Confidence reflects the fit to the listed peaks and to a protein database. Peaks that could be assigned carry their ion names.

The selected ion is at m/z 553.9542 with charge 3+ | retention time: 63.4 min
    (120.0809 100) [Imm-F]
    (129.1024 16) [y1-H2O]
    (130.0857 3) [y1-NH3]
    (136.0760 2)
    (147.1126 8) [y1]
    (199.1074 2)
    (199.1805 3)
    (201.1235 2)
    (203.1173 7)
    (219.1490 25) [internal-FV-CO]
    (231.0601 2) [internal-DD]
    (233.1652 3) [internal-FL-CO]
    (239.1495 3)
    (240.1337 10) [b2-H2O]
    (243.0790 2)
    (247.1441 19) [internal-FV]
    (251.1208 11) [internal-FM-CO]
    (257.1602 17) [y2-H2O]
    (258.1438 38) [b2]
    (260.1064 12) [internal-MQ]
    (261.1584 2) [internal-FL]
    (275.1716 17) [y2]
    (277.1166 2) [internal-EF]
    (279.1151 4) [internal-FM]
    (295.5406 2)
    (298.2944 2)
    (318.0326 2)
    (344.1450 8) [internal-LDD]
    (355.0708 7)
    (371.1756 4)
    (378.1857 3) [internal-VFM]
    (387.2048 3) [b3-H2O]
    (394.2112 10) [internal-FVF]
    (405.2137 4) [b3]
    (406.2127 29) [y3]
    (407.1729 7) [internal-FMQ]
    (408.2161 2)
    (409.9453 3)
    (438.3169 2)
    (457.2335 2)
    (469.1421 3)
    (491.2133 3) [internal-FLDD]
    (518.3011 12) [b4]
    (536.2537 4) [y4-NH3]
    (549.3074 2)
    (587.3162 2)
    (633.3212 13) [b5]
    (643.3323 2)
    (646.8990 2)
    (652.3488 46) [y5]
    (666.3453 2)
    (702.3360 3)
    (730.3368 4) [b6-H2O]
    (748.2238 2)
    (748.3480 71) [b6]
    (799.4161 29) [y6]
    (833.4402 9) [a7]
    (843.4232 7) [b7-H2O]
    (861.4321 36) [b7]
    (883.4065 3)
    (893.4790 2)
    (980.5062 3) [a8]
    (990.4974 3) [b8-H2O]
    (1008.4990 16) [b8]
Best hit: KEFLDDLFVFMQK
How sure: confident
PTMs: none | Mass error: +1.8 ppm | Backbone bonds with an ion: 10 of 12 | From protein: AT-rich interactive domain-containing protein 3B (ARID3B, Q8IVW6) | Organism: Homo sapiens | Precursor neutral mass: 1658.841 Da

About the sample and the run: The sample originates from Homo sapiens. Proteolytic enzyme: trypsin. Fragmentation was done with HCD.